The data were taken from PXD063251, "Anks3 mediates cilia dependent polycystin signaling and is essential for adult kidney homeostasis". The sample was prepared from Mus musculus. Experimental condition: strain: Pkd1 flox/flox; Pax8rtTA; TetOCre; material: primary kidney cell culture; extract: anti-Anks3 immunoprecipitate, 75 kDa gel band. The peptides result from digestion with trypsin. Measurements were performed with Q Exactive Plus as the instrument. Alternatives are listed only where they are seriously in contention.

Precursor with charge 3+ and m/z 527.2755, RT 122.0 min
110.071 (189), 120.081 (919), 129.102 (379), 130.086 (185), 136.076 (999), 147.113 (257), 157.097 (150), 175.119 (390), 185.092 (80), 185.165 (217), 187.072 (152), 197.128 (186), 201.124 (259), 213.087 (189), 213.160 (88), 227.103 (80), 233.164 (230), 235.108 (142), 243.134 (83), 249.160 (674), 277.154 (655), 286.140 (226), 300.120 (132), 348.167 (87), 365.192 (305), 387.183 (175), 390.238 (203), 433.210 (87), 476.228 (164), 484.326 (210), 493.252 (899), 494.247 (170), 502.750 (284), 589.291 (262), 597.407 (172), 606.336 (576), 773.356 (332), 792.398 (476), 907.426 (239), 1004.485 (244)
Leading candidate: LYLVSPDGEIQW[Trp->Kynurenin]R (confidence 90%)
Modified residues: oxidation to kynurenine on W12
Molecular formula: C72H110N18O22
Calculated mass: 1578.8042 Da
Bond coverage: 9 of 12
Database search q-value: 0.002
Protein's organism: Mus musculus
Measured neutral mass: 1578.805 Da
Order not shown by the fragments: L1-Y2, V4-S5, G8-E9
Explained peaks: y1 +R = 175.119 | y2 +W[Trp->Kynurenin] = 365.192 | y3 +Q = 493.252 | y4 +I = 606.336 | y6 +GE = 792.398 | y7 +D = 907.426 | y8 +P = 1004.485 | b2 +LY = 277.154 | b3 +L = 390.238 | y2-NH3 = 348.167 | y3-NH3 = 476.228 | a2 = 249.160 | internal SP-CO = 157.097 | internal SP = 185.092 | internal LV-CO = 185.165 | internal GE = 187.072 | internal PD = 213.087 | internal LV = 213.160 | internal EI = 243.134 | internal SPD = 300.120 | Imm-Y = 136.076